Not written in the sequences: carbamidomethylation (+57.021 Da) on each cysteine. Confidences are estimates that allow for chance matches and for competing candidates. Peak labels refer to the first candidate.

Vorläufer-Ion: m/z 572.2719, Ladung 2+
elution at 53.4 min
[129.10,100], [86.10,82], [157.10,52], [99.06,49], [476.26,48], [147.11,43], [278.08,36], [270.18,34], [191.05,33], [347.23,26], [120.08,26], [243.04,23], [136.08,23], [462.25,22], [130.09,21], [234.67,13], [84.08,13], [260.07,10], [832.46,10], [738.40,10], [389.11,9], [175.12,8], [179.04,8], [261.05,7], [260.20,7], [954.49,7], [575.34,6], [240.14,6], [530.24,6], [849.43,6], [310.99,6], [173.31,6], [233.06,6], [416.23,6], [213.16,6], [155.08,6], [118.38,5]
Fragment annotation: 84.08 Imm-K-NH3, 86.10 Imm-L/I, 129.10 y1-H2O, 130.09 y1-NH3, 136.08 Imm-Y, 147.11 y1, 191.05 b1, 260.07 b2-H2O, 260.20 y2, 278.08 b2, 347.23 y3, 389.11 b3-NH3, 462.25 y4, 575.34 y5, 738.40 y6, 849.43 y7-NH3
ID: [+43.0058]-M[+15.9949]SQYLDSLK, 99%
PTMs: carbamylation on the N-terminus and oxidation on M1; Precursor mass error: +1.3 ppm; Matched intensity: 57%; Bond coverage: 8 of 8; Protein: NADH-cytochrome b5 reductase 1 (CYB5R1, Q9UHQ9); Position in protein: 131-139; Residues the ladder does not order: none

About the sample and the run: The sample was sourced from Homo sapiens. Proteolytic enzyme: trypsin. Spectra were acquired by HCD fragmentation.